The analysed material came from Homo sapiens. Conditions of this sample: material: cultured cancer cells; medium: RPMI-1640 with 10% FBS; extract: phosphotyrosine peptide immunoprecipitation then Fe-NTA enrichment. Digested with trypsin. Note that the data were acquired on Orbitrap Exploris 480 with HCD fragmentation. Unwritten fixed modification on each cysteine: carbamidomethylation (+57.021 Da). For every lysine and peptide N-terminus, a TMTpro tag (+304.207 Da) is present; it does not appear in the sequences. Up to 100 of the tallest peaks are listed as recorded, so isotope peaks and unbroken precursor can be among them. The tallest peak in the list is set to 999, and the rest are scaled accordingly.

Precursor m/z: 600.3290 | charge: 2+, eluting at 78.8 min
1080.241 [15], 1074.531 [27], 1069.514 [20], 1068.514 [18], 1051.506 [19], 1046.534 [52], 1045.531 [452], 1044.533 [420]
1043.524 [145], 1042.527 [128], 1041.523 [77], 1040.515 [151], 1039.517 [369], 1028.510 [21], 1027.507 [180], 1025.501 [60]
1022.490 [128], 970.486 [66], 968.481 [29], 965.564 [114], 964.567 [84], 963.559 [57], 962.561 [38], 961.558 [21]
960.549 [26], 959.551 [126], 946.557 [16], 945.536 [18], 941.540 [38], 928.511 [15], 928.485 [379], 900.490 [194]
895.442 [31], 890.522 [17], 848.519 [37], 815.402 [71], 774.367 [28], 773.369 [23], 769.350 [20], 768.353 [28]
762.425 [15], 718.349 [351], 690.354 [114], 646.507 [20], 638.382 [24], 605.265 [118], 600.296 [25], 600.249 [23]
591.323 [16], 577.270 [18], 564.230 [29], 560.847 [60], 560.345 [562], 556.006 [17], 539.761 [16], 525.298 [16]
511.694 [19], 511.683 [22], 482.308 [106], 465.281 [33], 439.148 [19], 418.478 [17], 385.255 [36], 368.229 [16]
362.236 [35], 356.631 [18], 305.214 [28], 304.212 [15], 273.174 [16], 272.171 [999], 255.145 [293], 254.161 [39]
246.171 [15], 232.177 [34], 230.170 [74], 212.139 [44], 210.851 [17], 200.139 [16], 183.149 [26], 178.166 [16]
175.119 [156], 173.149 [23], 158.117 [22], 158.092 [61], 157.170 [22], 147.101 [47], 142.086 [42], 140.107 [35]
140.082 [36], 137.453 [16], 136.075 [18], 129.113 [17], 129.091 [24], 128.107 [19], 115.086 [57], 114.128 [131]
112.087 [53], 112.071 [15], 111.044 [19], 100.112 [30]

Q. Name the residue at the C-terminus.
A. That is arginine (R).

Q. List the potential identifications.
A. GY(ph)LPLPR
Chance of being right: 99%
Competing matches: none close

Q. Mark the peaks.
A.
immonium R-NH3	112.087
immonium R	129.113
immonium Y	136.075
y1-NH3	158.092
y1	175.119
y2-H2O	254.161
y2-NH3	255.145
y2	272.171
y2 M+1	273.174
cleaved tag	305.214
b1	362.236
y3-NH3	368.229
y3	385.255
y4-NH3	465.281
y4	482.308
a2	577.270
precursor-H2O²⁺	591.323
b2	605.265
a3	690.354
b3	718.349
b4	815.402
a5	900.490
b5	928.485

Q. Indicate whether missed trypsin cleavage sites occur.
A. Missed sites: 0.

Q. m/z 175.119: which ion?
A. The ion observed at m/z 175.119 is y1. It represents the last residue (R), charge 1+.

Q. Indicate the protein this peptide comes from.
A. Choline/ethanolamine transporter FLVCR1 (FLVCR1, Q9Y5Y0), residues 21 to 27.